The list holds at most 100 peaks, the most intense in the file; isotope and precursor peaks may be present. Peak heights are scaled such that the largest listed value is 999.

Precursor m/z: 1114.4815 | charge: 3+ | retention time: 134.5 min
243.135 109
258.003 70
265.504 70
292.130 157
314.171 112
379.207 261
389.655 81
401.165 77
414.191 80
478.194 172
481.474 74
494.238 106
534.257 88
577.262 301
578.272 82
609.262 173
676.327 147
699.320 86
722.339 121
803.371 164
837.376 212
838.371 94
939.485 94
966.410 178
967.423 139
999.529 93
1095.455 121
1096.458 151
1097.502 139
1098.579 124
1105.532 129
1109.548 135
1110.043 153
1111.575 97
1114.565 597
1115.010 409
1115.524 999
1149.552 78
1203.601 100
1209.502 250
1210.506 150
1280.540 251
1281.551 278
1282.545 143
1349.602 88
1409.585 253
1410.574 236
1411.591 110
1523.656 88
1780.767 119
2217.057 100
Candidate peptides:
- ADYQVVDDEIEANVEEIEANEEDIDDGFR (near certain, 99%)
Modifications: none; Calculated monoisotopic mass: 3340.4379 Da; Share of listed intensity explained: 44%; Bonds covered: 14 of 28; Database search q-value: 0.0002; Neutral mass: 3340.423 Da
Fragment annotation: 243.135 (int(EI)); 292.130 (int(YQ)); 314.171 (int(VVD)); 379.207 (y3); 401.165 (int(IDDG)); 478.194 (b4); 494.238 (y4); 577.262 (b5); 609.262 (y5); 676.327 (b6); 722.339 (y6); 837.376 (y7); 966.410 (y8); 1095.455 (y9); 1096.458 (y9 isotope); 1209.502 (y10); 1210.506 (y10 isotope); 1280.540 (y11); 1281.551 (y11 isotope); 1282.545 (y11 2nd isotope); 1409.585 (y12); 1780.767 (y15)

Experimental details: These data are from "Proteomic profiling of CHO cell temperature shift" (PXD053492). The analysed material came from Cricetulus griseus. Conditions of this sample: strain: CHO-K1 (monoclonal antibody producing); material: cells; medium: SFM-II; treatment: temperature shift to 31 °C. Proteins were cut into peptides with trypsin. Instrument and fragmentation method: Orbitrap Eclipse, HCD.